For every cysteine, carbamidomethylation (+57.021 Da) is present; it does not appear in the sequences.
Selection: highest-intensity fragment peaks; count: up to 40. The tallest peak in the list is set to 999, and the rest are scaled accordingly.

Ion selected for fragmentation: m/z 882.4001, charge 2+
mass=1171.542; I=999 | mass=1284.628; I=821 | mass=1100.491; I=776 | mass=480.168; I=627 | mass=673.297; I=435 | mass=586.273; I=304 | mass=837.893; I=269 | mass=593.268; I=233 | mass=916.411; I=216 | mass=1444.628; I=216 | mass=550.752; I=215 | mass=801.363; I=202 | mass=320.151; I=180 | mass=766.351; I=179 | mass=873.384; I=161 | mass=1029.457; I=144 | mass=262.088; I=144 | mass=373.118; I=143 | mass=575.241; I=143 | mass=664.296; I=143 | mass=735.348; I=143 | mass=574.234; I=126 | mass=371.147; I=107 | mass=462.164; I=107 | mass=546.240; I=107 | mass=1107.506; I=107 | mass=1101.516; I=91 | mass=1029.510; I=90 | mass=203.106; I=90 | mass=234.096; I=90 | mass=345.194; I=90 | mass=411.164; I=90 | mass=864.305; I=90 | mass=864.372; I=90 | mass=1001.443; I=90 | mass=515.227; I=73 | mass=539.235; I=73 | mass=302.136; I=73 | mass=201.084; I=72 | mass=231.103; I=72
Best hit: DTHGYVGADLAALCTEA
Confidence: 99%
Molecular formula: C74H114N20O28S; Monoisotopic mass: 1762.7832 Da; Precursor error: +1.4 ppm; Backbone bonds with an ion: 9 of 16; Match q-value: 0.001; Observed mass: 1762.786 Da; Termini: one end was not made by the enzyme; Residues the ladder does not order: D1-G4, G7-A8, D9-L10, T15-A17
Peak identities: y2-H2O (201.084) | internal CT (262.088) | y3-H2O (302.136) | y3 (320.151) | b4 (411.164) | y4-H2O (462.164) | y4 (480.168) | b10++ (515.227) | b11++ (550.752) | b5 (574.234) | y5-H2O (575.241) | b12++ (586.273) | y5 (593.268) | y6 (664.296) | b6 (673.297) | y7 (735.348) | b8 (801.363) | p-H2O++ (873.384) | b10 (1029.457) | b11 (1100.491) | b12 (1171.542) | b13 (1284.628) | b14 (1444.628)

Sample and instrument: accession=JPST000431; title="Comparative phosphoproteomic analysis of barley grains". Sample details: organism: Hordeum vulgare; material: seed embryo; extract: phosphopeptide enrichment (HAMMOC). The proteins underwent trypsin digestion. Instrument: TripleTOF 5600.